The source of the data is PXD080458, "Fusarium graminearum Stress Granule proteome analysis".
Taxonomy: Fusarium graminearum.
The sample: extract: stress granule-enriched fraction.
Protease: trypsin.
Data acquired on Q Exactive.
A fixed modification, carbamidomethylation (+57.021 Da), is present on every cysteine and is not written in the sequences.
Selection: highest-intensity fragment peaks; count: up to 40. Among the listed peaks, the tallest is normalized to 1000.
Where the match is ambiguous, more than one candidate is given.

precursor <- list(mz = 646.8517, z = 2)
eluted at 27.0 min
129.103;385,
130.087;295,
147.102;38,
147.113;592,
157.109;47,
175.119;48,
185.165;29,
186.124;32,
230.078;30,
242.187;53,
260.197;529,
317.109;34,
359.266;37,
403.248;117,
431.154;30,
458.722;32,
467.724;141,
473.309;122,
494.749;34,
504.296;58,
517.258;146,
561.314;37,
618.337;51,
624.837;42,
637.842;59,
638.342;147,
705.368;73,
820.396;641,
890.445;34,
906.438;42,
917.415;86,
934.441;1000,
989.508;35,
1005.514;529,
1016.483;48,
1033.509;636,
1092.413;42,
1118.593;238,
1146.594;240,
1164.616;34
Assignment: RFVTGGSDNVLK (0.99)
Modified residues: none
Species: Gibberella zeae
What each peak is:
934.44  b9
820.40  b8
1033.51  b10
147.11  y1
260.20  y2
1005.51  a10
129.10  y1-H2O
130.09  y1-NH3
1146.59  b11
1118.59  y11-H2O
638.34  precursor-NH3++
517.26  b10++
467.72  b9++
473.31  y4
403.25  b3
917.42  b9-NH3
705.37  b7
637.84  precursor-H2O++
504.30  b4
242.19  y2-H2O
618.34  b6
1016.48  b10-NH3
561.31  b5
359.27  y3
317.11  int(SDN)
458.72  b9-H2O++
230.08  int(DN)